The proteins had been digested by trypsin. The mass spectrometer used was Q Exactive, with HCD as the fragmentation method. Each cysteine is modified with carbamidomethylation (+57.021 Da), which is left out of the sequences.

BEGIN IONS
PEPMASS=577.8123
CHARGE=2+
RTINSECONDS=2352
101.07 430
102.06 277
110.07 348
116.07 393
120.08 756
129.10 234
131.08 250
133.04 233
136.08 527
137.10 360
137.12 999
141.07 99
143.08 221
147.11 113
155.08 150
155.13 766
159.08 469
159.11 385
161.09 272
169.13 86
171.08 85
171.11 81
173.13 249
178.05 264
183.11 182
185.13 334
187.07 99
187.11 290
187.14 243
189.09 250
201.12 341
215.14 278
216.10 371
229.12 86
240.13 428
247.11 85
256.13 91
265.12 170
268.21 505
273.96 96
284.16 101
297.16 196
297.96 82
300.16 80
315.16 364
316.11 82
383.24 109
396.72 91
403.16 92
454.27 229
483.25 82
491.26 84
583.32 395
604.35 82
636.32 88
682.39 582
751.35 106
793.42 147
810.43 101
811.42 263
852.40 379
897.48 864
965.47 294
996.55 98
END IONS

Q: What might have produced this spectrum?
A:
1) ASVSQVEADLK[Label:13C(6)15N(2)]: 0.99

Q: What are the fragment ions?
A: y1 +K[Label:13C(6)15N(2)] = 155.13; y2 +L = 268.21; y3 +D = 383.24; y4 +A = 454.27; y5 +E = 583.32; y6 +V = 682.39; y8 +SQ = 897.48; y9 +V = 996.55; b2 +AS = 159.08; y1-H2O = 137.12; y7-NH3 = 793.42; y7-H2O++ = 396.72; b2-H2O = 141.07; b3-H2O = 240.13; a2 = 131.08; internal VEA = 300.16; internal EAD = 316.11; imm. Q = 101.07; imm. E = 102.06

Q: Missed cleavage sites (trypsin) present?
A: No missed sites.

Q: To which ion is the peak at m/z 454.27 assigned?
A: m/z 454.27 is labelled y4, which refers to the last 4 residues (ADLK), charge 1+.